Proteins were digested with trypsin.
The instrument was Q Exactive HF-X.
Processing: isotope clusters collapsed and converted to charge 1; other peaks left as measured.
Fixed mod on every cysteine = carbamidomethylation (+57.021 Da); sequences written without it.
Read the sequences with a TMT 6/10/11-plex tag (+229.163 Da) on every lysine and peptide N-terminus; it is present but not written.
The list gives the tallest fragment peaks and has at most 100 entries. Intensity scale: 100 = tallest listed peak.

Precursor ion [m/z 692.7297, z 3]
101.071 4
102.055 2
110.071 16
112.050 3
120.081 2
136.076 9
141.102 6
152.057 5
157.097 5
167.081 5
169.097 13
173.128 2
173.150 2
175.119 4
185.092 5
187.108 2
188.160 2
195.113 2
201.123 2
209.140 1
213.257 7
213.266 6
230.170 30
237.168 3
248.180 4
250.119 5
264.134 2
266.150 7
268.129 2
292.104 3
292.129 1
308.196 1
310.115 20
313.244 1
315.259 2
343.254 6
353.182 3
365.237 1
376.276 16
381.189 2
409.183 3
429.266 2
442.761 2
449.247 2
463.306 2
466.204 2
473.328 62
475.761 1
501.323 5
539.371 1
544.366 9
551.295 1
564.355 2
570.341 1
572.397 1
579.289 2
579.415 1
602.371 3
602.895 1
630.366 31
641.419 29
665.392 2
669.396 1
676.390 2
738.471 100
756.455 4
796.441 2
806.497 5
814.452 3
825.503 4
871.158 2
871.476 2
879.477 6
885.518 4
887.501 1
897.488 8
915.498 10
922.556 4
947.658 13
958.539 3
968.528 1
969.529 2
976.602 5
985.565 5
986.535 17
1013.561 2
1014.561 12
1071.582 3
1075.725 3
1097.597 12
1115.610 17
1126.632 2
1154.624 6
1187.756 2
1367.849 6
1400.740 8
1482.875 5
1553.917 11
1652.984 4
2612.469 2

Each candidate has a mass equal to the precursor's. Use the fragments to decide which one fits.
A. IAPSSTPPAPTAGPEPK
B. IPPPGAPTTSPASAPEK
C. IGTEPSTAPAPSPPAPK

Option C: IGTEPSTAPAPSPPAPK.

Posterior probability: 99%
Marked peaks:
376.28	y1
473.33	y2
237.17	y2(2+)
544.37	y3
641.42	y4
738.47	y5
825.50	y6
922.56	y7
343.25	b1
501.32	b3
630.37	b4
814.45	b6
915.50	b7
986.54	b8
1154.62	b10
796.44	b6-H2O
897.49	b7-H2O
968.53	b8-H2O
315.26	a1
602.37	a4
887.50	a7
958.54	a8
1126.63	a10
141.10	int AP-CO
157.10	int PS-CO
167.08	int PS-H2O
169.10	int AP
185.09	int PS
195.11	int PP
266.15	int PAP
353.18	int PAPS
102.06	immonium E
230.17	tag ion